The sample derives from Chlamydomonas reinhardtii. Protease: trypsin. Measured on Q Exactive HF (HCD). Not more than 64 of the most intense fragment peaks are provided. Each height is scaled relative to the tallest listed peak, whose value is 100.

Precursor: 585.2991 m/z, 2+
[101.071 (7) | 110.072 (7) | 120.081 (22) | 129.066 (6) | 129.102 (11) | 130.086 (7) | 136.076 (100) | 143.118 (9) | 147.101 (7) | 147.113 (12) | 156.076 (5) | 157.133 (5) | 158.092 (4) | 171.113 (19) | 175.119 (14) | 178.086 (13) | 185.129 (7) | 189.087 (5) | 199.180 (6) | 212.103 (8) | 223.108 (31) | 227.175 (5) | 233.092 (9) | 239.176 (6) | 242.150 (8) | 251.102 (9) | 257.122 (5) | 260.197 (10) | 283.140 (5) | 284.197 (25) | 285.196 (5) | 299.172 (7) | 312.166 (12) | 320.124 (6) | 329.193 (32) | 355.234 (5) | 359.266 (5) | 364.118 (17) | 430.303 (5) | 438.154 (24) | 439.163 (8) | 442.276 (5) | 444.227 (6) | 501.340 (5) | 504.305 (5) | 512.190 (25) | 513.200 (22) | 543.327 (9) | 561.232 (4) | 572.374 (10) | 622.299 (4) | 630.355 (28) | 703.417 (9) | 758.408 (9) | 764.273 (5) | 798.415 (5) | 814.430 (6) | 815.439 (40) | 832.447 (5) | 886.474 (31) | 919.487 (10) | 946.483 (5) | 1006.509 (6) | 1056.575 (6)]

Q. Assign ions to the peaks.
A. 147.113 y1 +K, 260.197 y2 +I, 359.266 y3 +V, 430.303 y4 +A, 501.340 y5 +A, 572.374 y6 +A, 703.417 y7 +M, 832.447 y8 +E, 919.487 y9 +S, 251.102 b2 +YS, 129.102 y1-H2O, 130.086 y1-NH3, 815.439 y8-NH3, 233.092 b2-H2O, 320.124 b3-H2O, 223.108 a2, 242.150 AAV internal, 136.076 imm Y

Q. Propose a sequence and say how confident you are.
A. YSSEMAAAVIK
Certainty: confident, 99%
Likely interfering peptide: LGLAGQSTLPGR/2 at m/z 585.34, with 171.113 b2, 175.119 y1, 284.197 b3, 329.193 y3, 355.234 b4, 442.276 y4, 543.327 y5, 630.355 y6, 886.474 y9, 1056.575 y11